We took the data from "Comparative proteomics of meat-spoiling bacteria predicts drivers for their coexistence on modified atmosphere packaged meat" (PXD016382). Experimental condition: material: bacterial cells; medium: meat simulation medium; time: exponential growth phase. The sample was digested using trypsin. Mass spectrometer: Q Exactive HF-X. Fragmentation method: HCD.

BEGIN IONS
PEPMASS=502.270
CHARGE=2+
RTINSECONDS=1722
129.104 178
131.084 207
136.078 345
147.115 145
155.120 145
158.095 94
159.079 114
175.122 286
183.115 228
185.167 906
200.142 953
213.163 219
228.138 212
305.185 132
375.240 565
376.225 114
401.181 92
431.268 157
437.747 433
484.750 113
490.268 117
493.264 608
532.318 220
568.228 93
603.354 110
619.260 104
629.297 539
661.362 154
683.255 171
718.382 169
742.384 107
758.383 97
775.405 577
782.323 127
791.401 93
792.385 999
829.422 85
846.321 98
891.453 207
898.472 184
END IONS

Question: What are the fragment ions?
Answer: {"y1-NH3": 158.10, "y1": 175.12, "y3": 375.24, "b3": 401.18, "y7 2+": 437.75, "y4": 490.27, "parent-H2O 2+": 493.26, "y5": 603.35, "b5": 629.30, "y6": 718.38, "b6": 742.38, "b7": 829.42}

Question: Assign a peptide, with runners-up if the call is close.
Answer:
  ERDIDLSR (high, 99%)
Further peaks fit a co-eluting peptide: IVSDDVAGTK, 2+, precursor 502.77. Ions: y1 147.12, b2 213.16, y3 305.19, y4 376.23, y8 792.39, y9 891.45